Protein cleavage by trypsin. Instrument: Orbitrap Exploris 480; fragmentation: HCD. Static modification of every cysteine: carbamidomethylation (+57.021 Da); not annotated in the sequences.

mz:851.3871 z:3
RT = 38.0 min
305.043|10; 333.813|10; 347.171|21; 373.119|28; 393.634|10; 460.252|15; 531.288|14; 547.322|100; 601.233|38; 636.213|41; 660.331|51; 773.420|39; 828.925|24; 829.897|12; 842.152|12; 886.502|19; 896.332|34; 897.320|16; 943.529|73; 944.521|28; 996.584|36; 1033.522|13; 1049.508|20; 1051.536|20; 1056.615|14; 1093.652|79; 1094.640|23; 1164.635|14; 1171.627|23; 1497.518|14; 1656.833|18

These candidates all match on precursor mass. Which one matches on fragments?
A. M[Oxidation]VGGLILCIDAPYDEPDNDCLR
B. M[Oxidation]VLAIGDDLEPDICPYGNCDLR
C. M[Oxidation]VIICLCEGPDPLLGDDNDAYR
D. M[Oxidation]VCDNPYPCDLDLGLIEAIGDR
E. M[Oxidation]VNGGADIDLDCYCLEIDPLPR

Answer: D
Matching b and y ions: 0 for A, 0 for B, 0 for C, 13 for D and 0 for E.

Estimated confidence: high
Labelled peaks:
- 347.171: y_3
- 373.119: internal PCD
- 460.252: y_4
- 531.288: y_5
- 601.233: internal PCDLD
- 636.213: b_5
- 660.331: y_6
- 773.420: y_7
- 828.925: y_15 2+
- 886.502: y_8
- 896.332: b_7
- 943.529: y_9
- 1056.615: y_10
- 1171.627: y_11
- 1656.833: y_15